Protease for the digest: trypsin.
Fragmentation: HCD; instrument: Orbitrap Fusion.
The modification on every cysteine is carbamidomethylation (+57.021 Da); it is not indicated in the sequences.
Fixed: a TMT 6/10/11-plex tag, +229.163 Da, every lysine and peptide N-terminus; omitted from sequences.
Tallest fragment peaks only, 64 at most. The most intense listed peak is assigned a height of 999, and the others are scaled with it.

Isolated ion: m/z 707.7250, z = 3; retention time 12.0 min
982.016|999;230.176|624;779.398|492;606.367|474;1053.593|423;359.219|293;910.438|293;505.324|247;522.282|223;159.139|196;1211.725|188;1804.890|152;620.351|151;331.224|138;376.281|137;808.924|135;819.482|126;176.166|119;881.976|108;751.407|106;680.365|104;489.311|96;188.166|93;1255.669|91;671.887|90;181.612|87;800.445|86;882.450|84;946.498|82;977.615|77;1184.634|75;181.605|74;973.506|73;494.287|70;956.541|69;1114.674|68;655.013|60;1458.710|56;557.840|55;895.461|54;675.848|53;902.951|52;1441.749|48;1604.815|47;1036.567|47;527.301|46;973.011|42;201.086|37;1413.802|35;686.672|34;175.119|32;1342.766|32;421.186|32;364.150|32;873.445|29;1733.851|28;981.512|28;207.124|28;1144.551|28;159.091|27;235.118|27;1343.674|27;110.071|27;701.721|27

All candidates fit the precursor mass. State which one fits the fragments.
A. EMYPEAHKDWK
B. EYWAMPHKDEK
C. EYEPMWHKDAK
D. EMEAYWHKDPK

Option: B; peptide: EYWAMPHKDEK.

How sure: confident
Marked peaks: 779.40 -> b4 | 606.37 -> y6^2 | 359.22 -> b1 | 910.44 -> b5 | 505.32 -> y2 | 522.28 -> b2 | 1211.73 -> y6 | 620.35 -> y3 | 331.22 -> a1 | 376.28 -> y1 | 808.92 -> b9^2 | 881.98 -> y10^2 | 751.41 -> b8^2 | 680.37 -> a3 | 489.31 -> y4^2 | 671.89 -> y7^2 | 800.45 -> y9^2 | 882.45 -> a5 | 977.62 -> y4 | 494.29 -> a2 | 1114.67 -> y5 | 557.84 -> y5^2 | 1413.80 -> y8 | 1342.77 -> y7 | 873.45 -> b10^2 | 1144.55 -> b7 | 159.09 -> imm W | 110.07 -> imm H | 701.72 -> p-H2O^3